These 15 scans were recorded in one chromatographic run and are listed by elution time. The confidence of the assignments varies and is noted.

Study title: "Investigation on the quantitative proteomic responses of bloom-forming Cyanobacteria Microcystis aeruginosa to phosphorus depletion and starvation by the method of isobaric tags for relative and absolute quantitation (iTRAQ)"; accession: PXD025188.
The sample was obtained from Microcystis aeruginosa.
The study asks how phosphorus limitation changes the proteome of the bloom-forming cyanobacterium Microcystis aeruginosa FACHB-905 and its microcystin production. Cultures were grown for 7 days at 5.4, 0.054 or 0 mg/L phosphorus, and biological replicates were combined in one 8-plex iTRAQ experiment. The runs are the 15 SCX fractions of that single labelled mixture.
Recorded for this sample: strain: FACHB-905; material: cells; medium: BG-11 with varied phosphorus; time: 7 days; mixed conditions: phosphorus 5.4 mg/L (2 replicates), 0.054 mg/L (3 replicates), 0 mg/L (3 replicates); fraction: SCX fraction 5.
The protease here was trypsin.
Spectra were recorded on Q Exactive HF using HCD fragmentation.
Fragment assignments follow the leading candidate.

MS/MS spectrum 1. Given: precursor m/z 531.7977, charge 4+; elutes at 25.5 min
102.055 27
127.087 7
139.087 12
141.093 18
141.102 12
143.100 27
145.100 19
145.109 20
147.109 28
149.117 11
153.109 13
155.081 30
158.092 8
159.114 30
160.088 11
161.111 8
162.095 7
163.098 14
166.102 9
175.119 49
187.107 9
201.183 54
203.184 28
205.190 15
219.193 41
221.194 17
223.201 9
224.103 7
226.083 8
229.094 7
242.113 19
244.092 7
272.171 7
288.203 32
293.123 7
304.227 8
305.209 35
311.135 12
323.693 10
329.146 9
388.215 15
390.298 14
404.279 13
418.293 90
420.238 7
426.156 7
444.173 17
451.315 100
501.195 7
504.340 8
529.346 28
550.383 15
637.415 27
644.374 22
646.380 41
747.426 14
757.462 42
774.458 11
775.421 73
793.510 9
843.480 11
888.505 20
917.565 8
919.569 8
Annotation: 451.315 -> y1, 550.383 -> y2, 637.415 -> y3, 793.510 -> y5, 418.293 -> b1, 646.380 -> b3, 775.421 -> b4, 888.505 -> b5, 390.298 -> a1, 504.340 -> a2, 747.426 -> a4, 224.103 -> PGS-H2O internal, 242.113 -> PGS internal, 329.146 -> PGSS internal, 444.173 -> PGSSN[+0.9840] internal, 102.055 -> immonium E, 305.209 -> intact tag
Top hit: [+304.2054]-LNNELPGSSN[+0.9840]GVSVK[+304.2054] - high
Modifications: an iTRAQ 8-plex tag on the N-terminus, deamidation on N10 and an iTRAQ 8-plex tag on K15
Theoretical neutral mass: 2123.1684 Da
Precursor error: -3.1 ppm

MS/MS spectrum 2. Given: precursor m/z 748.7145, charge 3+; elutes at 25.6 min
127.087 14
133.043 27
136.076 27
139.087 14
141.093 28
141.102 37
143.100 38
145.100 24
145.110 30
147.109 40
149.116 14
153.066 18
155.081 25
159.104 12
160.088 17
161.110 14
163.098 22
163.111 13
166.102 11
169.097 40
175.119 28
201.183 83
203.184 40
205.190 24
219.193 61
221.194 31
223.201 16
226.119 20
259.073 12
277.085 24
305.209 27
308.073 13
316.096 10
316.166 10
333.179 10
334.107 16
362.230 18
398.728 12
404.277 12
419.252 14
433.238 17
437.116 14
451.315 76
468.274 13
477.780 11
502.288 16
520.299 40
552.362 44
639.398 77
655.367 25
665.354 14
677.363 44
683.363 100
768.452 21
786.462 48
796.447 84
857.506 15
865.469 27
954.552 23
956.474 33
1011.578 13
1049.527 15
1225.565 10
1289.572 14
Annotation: 451.315 -> y1, 552.362 -> y2, 639.398 -> y3, 786.462 -> y4, 857.506 -> y5, 954.552 -> y6, 477.780 -> y6(2+), 1011.578 -> y7, 362.230 -> b1, 419.252 -> b2, 520.299 -> b3, 683.363 -> b4, 796.447 -> b5, 956.474 -> b6, 1289.572 -> b9, 768.452 -> y4-H2O, 502.288 -> b3-H2O, 665.354 -> b4-H2O, 655.367 -> a4, 226.119 -> GPA internal, 316.096 -> M[+15.9949]EG-H2O internal, 316.166 -> PAF internal, 334.107 -> M[+15.9949]EG internal, 437.116 -> C[+57.0215]M[+15.9949]E internal, 133.043 -> immonium C(cam), 136.076 -> immonium Y, 305.209 -> intact tag
Top hit: [+304.2054]-GGTYLC[+57.0215]M[+15.9949]EGPAFSTK[+304.2054] picked at isotope +1 - very high
Modifications: an iTRAQ 8-plex tag on the N-terminus, carbamidomethylation on C6, oxidation on M7 and an iTRAQ 8-plex tag on K15
Theoretical neutral mass: 2242.1224 Da

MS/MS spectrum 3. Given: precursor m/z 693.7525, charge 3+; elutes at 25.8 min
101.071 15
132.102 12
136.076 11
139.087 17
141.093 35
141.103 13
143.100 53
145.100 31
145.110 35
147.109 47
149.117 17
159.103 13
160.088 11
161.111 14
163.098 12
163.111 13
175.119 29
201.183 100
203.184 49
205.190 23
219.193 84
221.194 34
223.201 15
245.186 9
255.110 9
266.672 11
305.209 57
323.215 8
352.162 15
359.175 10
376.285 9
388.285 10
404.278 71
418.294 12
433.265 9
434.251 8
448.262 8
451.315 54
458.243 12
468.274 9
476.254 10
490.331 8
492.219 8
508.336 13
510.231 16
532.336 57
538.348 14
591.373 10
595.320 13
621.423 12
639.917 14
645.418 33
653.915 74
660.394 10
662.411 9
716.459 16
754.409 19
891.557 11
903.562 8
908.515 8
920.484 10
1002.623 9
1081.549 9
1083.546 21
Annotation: 132.102 -> y1, 245.186 -> y2, 404.278 -> b1, 532.336 -> b2, 645.418 -> b3, 716.459 -> b4, 653.915 -> b7(2+), 754.409 -> y8-H2O, 908.515 -> b13-H2O(2+), 376.285 -> a1, 591.373 -> TGK[+304.2054] internal, 662.411 -> ATGK[+304.2054] internal, 101.071 -> immonium Q, 305.209 -> intact tag
Top hit: [+304.2054]-VQLATGK[+304.2054]PGTNTGLL picked at isotope +1 - very high
Modifications: an iTRAQ 8-plex tag on the N-terminus and an iTRAQ 8-plex tag on K7
Theoretical neutral mass: 2077.2357 Da

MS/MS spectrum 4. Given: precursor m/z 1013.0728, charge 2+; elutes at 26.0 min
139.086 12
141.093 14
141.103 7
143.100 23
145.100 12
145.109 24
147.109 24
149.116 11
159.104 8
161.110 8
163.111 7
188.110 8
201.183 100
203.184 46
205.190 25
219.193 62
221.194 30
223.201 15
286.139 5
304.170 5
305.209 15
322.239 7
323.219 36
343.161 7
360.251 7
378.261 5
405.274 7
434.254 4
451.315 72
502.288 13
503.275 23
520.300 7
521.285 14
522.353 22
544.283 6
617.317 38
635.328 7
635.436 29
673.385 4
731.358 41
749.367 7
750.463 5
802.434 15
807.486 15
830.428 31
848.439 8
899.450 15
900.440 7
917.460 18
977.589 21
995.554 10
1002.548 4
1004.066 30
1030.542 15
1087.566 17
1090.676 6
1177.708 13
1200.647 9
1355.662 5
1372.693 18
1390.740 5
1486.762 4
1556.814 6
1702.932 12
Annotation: 451.315 -> y1, 522.353 -> y2, 635.436 -> y3, 750.463 -> y4, 807.486 -> y5, 977.589 -> y7, 1090.676 -> y8, 1177.708 -> y9, 521.285 -> b2, 635.328 -> b3, 749.367 -> b4, 848.439 -> b5, 503.275 -> b2-H2O, 617.317 -> b3-H2O, 731.358 -> b4-H2O, 830.428 -> b5-H2O, 917.460 -> b6-H2O, 1030.542 -> b7-H2O, 1087.566 -> b8-H2O, 1200.647 -> b9-H2O, 1372.693 -> b11-H2O, 1486.762 -> b12-NH3, 1556.814 -> b13-H2O, 378.261 -> a1, 1004.066 -> precursor-H2O(2+), 286.139 -> LGD internal, 343.161 -> GLGD internal, 305.209 -> intact tag
Top hit: [+304.2054]-TN[+0.9840]NNVSLGLGDLAK[+304.2054] - low; [+304.2054]-TNN[+0.9840]NVSLGLGDLAK[+304.2054] - low
Localization is not certain.

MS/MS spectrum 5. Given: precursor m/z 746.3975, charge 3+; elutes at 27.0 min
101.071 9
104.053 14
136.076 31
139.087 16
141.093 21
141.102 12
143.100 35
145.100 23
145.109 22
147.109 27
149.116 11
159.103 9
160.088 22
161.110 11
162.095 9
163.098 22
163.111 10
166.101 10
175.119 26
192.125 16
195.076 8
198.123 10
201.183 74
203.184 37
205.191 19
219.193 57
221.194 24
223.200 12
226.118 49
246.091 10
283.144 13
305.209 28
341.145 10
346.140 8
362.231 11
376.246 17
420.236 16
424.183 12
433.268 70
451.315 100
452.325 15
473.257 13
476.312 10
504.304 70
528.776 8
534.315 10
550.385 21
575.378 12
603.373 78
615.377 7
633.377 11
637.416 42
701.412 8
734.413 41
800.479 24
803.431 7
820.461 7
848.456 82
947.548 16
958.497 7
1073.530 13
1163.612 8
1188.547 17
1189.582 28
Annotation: 451.315 -> y1, 550.385 -> y2, 637.416 -> y3, 800.479 -> y4, 947.548 -> y5, 1163.612 -> y7, 433.268 -> b1, 504.304 -> b2, 603.373 -> b3, 734.413 -> b4, 848.456 -> b5, 476.312 -> a2, 575.378 -> a3, 820.461 -> a5, 198.123 -> PQ-CO internal, 226.118 -> PQ internal, 246.091 -> MN internal, 341.145 -> PQN[+0.9840] internal, 101.071 -> immonium Q, 104.053 -> immonium M, 136.076 -> immonium Y, 305.209 -> intact tag
Top hit: [+304.2054]-QAVMNPQN[+0.9840]TFYSVK[+304.2054] picked at isotope +1 - low; [+304.2054]-QAVMNPQ[+0.9840]N[+0.9840]TFYSVK[+304.2054] - very low
Either deamidation, or the instrument picked a heavier isotope.

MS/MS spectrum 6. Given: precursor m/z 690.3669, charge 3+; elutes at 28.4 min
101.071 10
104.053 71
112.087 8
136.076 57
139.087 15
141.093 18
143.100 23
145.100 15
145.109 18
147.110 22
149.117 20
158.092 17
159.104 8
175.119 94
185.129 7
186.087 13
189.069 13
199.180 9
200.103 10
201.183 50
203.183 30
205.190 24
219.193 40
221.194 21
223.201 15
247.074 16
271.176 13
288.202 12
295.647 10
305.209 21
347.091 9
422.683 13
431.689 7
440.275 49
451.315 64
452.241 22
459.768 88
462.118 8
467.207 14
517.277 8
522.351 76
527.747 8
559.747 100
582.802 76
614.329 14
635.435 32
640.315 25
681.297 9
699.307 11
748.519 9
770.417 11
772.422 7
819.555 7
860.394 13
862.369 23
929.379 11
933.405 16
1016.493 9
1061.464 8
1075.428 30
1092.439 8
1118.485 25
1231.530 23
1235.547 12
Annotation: 451.315 -> y1, 522.351 -> y2, 635.435 -> y3, 748.519 -> y4, 819.555 -> y5, 452.241 -> b1, 699.307 -> b3, 862.369 -> b4, 933.405 -> b5, 1061.464 -> b6, 1118.485 -> b7, 681.297 -> b3-H2O, 101.071 -> immonium Q, 104.053 -> immonium M, 136.076 -> immonium Y, 305.209 -> intact tag
Top hit: [+304.2054]-M[+15.9949]C[+57.0215]SYAQGMALIAK[+304.2054] picked at isotope +1 - very high
Modifications: an iTRAQ 8-plex tag on the N-terminus, oxidation on M1, carbamidomethylation on C2 and an iTRAQ 8-plex tag on K13
Theoretical neutral mass: 2067.0776 Da

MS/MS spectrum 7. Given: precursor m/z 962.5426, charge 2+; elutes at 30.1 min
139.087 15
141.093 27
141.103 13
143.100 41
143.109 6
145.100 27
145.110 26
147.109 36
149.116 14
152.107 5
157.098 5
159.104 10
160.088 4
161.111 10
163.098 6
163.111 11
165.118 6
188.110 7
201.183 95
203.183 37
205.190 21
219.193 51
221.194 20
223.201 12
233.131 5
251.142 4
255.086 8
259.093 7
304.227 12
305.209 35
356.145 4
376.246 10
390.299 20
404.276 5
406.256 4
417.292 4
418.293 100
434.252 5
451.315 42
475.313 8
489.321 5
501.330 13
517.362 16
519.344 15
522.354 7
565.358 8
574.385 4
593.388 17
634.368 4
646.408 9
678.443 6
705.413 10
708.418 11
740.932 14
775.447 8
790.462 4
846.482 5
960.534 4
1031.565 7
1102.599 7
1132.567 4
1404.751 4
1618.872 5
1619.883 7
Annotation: 451.315 -> y1, 522.354 -> y2, 593.388 -> y3, 708.418 -> y4, 418.293 -> b1, 517.362 -> b2, 646.408 -> b3, 775.447 -> b4, 846.482 -> b5, 960.534 -> b6, 1031.565 -> b7, 1102.599 -> b8, 390.299 -> a1, 305.209 -> intact tag
Top hit: [+304.2054]-LVEEANAAIN[+0.9840]AAK[+304.2054] picked at isotope +1 - moderate

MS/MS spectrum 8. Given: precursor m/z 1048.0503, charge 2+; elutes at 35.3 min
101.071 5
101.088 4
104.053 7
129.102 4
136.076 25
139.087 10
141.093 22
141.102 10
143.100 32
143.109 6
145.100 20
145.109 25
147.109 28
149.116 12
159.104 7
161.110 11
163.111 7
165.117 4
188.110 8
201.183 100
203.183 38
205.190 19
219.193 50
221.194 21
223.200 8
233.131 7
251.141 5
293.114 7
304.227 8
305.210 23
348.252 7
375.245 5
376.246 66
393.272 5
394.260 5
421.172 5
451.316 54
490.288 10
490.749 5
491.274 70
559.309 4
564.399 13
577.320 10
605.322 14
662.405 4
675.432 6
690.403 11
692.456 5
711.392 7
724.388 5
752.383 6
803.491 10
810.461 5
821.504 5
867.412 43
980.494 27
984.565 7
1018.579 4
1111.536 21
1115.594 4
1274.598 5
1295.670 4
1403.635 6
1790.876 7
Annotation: 451.316 -> y1, 564.399 -> y2, 692.456 -> y3, 821.504 -> y4, 984.565 -> y5, 1115.594 -> y6, 376.246 -> b1, 491.274 -> b2, 605.322 -> b3, 752.383 -> b4, 867.412 -> b5, 980.494 -> b6, 1111.536 -> b7, 1274.598 -> b8, 1403.635 -> b9, 675.432 -> y3-NH3, 803.491 -> y4-H2O, 348.252 -> a1, 577.320 -> a3, 724.388 -> a4, 293.114 -> YE internal, 421.172 -> YEQ internal, 101.071 -> immonium Q, 104.053 -> immonium M, 136.076 -> immonium Y, 305.210 -> intact tag
Top hit: [+304.2054]-AN[+0.9840]NFDLMYEQIK[+304.2054] - high; [+304.2054]-ANN[+0.9840]FDLMYEQIK[+304.2054] - very low
Localization is not certain.
Modifications: an iTRAQ 8-plex tag on the N-terminus, deamidation on N2 and an iTRAQ 8-plex tag on K12
Theoretical neutral mass: 2094.0917 Da
Precursor error: -2.7 ppm

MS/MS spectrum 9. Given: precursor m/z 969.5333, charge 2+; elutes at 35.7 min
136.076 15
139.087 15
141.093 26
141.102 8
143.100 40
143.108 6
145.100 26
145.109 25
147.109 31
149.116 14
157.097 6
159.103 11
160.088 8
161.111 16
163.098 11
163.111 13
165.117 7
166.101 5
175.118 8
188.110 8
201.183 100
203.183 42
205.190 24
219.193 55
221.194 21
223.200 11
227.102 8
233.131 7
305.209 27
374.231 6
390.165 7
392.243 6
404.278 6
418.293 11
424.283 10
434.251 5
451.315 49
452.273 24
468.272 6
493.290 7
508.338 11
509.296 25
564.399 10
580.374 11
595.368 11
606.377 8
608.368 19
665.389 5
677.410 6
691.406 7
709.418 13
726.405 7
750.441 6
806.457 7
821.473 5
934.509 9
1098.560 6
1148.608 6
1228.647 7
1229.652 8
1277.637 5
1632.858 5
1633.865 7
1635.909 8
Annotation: 451.315 -> y1, 508.338 -> y2, 595.368 -> y3, 726.405 -> y4, 1228.647 -> y8, 452.273 -> b1, 509.296 -> b2, 608.368 -> b3, 709.418 -> b4, 806.457 -> b5, 1098.560 -> b7, 821.473 -> y5-H2O, 691.406 -> b4-H2O, 424.283 -> a1, 580.374 -> a3, 390.165 -> PEY internal, 136.076 -> immonium Y, 305.209 -> intact tag, 1229.652 -> y8+i
Top hit: [+304.2054]-FGVTPEYLMSGK[+304.2054] picked at isotope +1 - very high
Modifications: an iTRAQ 8-plex tag on the N-terminus and an iTRAQ 8-plex tag on K12
Theoretical neutral mass: 1936.0589 Da

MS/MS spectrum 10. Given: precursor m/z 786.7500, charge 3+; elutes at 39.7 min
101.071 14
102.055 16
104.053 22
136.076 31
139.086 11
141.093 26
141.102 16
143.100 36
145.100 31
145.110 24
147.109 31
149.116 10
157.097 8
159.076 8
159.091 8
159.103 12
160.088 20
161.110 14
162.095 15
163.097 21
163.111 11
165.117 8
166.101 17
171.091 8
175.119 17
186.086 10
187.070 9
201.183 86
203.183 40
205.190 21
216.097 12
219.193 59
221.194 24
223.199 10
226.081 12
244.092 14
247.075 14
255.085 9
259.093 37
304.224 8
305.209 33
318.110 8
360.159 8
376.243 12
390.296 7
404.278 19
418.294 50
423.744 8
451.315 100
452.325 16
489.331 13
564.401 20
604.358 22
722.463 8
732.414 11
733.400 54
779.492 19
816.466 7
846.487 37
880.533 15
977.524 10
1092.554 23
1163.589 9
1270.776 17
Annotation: 451.315 -> y1, 564.401 -> y2, 722.463 -> y4, 779.492 -> y5, 880.533 -> y6, 418.294 -> b1, 489.331 -> b2, 604.358 -> b3, 733.400 -> b4, 846.487 -> b5, 977.524 -> b6, 1092.554 -> b7, 1163.589 -> b8, 390.296 -> a1, 216.097 -> TGG internal, 318.110 -> MDA internal, 360.159 -> IMD internal, 102.055 -> immonium E, 104.053 -> immonium M, 305.209 -> intact tag
Top hit: [+304.2054]-LAN[+0.9840]EIMDAANETGGTIK[+304.2054] picked at isotope +1 - moderate; [+304.2054]-LAN[+0.9840]EIMDAAN[+0.9840]ETGGTIK[+304.2054] - very low
Either deamidation, or the instrument picked a heavier isotope.

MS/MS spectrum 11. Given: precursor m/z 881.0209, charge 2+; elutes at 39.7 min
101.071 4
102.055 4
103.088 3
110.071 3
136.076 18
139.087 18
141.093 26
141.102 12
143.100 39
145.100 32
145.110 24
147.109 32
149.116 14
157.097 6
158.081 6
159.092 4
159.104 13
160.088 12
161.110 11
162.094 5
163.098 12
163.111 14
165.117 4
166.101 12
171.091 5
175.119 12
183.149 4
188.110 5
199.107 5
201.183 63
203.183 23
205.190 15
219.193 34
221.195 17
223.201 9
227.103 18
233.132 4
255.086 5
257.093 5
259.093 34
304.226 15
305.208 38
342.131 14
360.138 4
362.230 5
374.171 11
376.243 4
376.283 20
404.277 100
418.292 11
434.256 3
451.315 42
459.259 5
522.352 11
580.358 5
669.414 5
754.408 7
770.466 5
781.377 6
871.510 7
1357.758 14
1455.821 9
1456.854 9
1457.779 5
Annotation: 451.315 -> y1, 522.352 -> y2, 669.414 -> y3, 770.466 -> y4, 871.510 -> y5, 1357.758 -> y9, 404.277 -> b1, 376.283 -> a1, 374.171 -> PQ[+0.9840]F internal, 305.208 -> intact tag
Top hit: [+304.2054]-VPQ[+0.9840]FITTFAK[+304.2054] - high
Modifications: an iTRAQ 8-plex tag on the N-terminus, deamidation on Q3 and an iTRAQ 8-plex tag on K10
Theoretical neutral mass: 1760.0334 Da
Precursor error: -3.5 ppm

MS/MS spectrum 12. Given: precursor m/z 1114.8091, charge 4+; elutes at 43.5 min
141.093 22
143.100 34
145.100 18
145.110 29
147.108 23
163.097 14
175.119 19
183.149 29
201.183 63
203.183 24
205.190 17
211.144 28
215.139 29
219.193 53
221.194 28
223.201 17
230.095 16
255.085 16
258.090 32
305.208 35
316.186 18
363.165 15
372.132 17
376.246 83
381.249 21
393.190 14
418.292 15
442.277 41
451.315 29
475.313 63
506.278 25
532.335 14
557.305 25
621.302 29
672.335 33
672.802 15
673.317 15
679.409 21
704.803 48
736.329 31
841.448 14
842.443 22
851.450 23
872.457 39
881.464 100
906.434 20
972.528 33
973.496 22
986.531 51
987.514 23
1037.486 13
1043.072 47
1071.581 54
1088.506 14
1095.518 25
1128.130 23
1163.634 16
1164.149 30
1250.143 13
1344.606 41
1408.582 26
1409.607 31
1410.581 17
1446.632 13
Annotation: 175.119 -> y1, 393.190 -> y3, 506.278 -> y4, 621.302 -> y5, 736.329 -> y6, 906.434 -> y8, 1037.486 -> y9, 1408.582 -> y12, 704.803 -> y12(2+), 376.246 -> b1, 475.313 -> b2, 532.335 -> b3, 679.409 -> b4, 851.450 -> b6, 1095.518 -> b8, 881.464 -> b11(2+), 986.531 -> b13(2+), 1043.072 -> b14(2+), 1071.581 -> b15(2+), 1128.130 -> b16(2+), 1163.634 -> b17(2+), 442.277 -> y4-CH4SO, 557.305 -> y5-CH4SO, 1344.606 -> y12-CH4SO, 672.802 -> y12-CH4SO(2+), 872.457 -> b11-H2O(2+), 183.149 -> PI-CO internal, 211.144 -> PI internal, 215.139 -> TI internal, 230.095 -> PC[+57.0215]-CO internal, 258.090 -> PC[+57.0215] internal, 316.186 -> TIT internal, 372.132 -> PC[+57.0215]N internal, 381.249 -> PIIG internal
Top hit: [+304.2054]-AVGFGDEDFSK[+304.2054]PIIGIANGFSTITPC[+57.0215]NMGIN[+0.9840]DLAM[+15.9949]R picked at isotope +2 - high
Modifications: an iTRAQ 8-plex tag on the N-terminus, an iTRAQ 8-plex tag on K11, carbamidomethylation on C26, deamidation on N31 and oxidation on M35
Theoretical neutral mass: 4453.2218 Da

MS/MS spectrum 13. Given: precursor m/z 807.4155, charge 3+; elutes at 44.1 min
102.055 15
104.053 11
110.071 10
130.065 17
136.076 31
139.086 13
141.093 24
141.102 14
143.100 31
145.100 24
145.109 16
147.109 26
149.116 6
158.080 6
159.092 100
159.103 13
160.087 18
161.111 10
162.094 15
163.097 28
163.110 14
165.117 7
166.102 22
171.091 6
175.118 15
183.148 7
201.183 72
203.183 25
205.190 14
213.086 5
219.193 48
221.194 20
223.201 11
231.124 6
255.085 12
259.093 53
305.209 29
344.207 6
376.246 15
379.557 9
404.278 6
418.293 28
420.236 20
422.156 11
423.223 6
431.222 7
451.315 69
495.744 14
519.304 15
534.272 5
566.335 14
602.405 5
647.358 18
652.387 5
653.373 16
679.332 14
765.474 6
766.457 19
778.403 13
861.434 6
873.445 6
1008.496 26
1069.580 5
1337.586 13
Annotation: 451.315 -> y1, 566.335 -> y2, 653.373 -> y3, 766.457 -> y4, 420.236 -> b1, 519.304 -> b2, 679.332 -> b3, 778.403 -> b4, 1008.496 -> b6, 861.434 -> b5-H2O, 1337.586 -> b9-H2O, 102.055 -> immonium E, 104.053 -> immonium M, 159.092 -> immonium W, 305.209 -> intact tag
Top hit: [+304.2054]-DVC[+57.0215]VTEMESWILSN[+0.9840]K[+304.2054] - very high
Modifications: an iTRAQ 8-plex tag on the N-terminus, carbamidomethylation on C3, deamidation on N14 and an iTRAQ 8-plex tag on K15
Theoretical neutral mass: 2419.2225 Da
Precursor error: +0.9 ppm

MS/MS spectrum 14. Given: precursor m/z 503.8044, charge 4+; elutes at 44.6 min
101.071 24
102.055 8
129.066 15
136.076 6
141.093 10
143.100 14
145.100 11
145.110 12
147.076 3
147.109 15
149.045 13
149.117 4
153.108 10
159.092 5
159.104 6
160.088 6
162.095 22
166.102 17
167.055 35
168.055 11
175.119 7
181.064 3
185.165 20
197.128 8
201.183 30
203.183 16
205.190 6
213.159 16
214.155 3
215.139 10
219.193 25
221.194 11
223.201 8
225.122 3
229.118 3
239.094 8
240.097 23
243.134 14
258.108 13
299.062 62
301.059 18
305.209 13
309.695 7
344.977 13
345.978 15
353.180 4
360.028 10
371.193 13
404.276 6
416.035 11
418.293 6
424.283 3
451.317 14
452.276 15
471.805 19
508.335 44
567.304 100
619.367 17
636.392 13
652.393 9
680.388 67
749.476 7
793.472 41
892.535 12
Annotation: 451.317 -> y1, 508.335 -> y2, 636.392 -> y3, 749.476 -> y4, 452.276 -> b1, 567.304 -> b2, 680.388 -> b3, 793.472 -> b4, 892.535 -> b5, 619.367 -> y3-NH3, 424.283 -> a1, 652.393 -> a3, 101.071 -> immonium Q, 102.055 -> immonium E, 305.209 -> intact tag
Top hit: [+304.2054]-FDLLVLEQIQGK[+304.2054] picked at isotope +1 - high
Modifications: an iTRAQ 8-plex tag on the N-terminus and an iTRAQ 8-plex tag on K12
Theoretical neutral mass: 2010.1975 Da

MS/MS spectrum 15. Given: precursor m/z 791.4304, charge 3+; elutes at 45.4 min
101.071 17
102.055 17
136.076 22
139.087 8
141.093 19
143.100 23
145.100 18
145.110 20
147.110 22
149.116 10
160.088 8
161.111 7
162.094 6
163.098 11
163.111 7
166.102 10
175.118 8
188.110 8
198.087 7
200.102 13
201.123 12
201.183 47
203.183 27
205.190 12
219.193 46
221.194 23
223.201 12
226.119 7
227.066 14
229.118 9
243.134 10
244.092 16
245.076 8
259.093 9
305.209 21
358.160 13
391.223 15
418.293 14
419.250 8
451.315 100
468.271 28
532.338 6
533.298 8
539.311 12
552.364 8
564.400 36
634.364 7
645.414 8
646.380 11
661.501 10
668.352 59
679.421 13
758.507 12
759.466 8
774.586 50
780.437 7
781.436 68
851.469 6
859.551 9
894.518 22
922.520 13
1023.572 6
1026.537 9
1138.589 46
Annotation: 451.315 -> y1, 564.400 -> y2, 679.421 -> y3, 922.520 -> y5, 468.271 -> b1, 539.311 -> b2, 668.352 -> b3, 781.436 -> b4, 894.518 -> b5, 1023.572 -> b6, 1138.589 -> b7, 358.160 -> IED internal, 101.071 -> immonium Q, 102.055 -> immonium E, 136.076 -> immonium Y, 305.209 -> intact tag
Top hit: [+304.2054]-YAELIEDLAQN[+0.9840]QDIK[+304.2054] - moderate; [+304.2054]-YAELIEDLAQNQ[+0.9840]DIK[+304.2054] - very low